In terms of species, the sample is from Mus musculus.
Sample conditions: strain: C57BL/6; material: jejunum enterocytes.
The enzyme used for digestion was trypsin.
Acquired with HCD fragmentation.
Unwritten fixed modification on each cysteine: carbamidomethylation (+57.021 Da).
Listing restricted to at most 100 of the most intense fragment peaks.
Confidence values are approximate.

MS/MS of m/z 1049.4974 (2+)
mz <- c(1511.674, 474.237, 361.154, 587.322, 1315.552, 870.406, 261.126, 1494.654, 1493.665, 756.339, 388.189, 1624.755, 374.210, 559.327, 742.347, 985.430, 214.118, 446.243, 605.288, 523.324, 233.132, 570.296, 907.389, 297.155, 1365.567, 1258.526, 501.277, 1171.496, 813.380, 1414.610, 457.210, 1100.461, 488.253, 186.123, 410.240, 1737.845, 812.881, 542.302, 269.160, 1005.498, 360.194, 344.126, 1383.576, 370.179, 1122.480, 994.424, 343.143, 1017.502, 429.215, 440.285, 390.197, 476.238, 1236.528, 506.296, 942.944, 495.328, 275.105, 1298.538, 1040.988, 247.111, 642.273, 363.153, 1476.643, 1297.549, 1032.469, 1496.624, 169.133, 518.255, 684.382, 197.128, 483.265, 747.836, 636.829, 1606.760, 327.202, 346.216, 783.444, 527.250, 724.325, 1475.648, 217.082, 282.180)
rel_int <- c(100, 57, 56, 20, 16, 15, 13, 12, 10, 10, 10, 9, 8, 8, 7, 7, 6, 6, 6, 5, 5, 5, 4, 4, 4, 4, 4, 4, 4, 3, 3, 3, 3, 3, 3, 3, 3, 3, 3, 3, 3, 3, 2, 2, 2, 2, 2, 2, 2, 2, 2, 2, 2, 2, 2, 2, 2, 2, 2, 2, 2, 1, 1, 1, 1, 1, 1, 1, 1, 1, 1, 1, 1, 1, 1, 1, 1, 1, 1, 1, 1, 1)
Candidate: NVM[Oxidation]LLPVGSADDGAHSQNEK 0.99
Elemental formula: C86H140N26O33S
Monoisotopic mass: 2096.9797 Da
Precursor error: +0.3 ppm
Matched intensity: 85%
Cleavages seen: 16 of 19
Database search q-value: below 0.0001
Protein: Cytosolic non-specific dipeptidase (Cndp2, Q9D1A2)
Position in protein: 431-450
Organism: Mus musculus
Precursor neutral mass: 2096.980 Da
Order not shown by the fragments: N1-V2, N18-K20
Peaks accounted for:
169.133: int PV-28
186.123: a2
197.128: int PV
214.118: b2
233.132: int M[Oxidation]L-28
247.111: int VM[Oxidation]
261.126: int M[Oxidation]L
297.155: b3-64
343.143: b3-18
344.126: b3-17
360.194: int VM[Oxidation]L
361.154: b3
374.210: int M[Oxidation]LL
390.197: y3
410.240: b4-64
446.243: a4
457.210: b4-17
474.237: b4
518.255: y4
523.324: b5-64
559.327: a5
570.296: b5-17
587.322: b5
605.288: y5
684.382: b6
742.347: y6
756.339: y15^2
783.444: b7
812.881: y16^2
813.380: y7
870.406: y8
942.944: y18^2
985.430: y9
1017.502: p-64^2
1040.988: p-17^2
1100.461: y10
1171.496: y11
1258.526: y12
1297.549: y13-18
1315.552: y13
1414.610: y14
1493.665: y15-18
1494.654: y15-17
1511.674: y15
1606.760: y16-18
1624.755: y16
1737.845: y17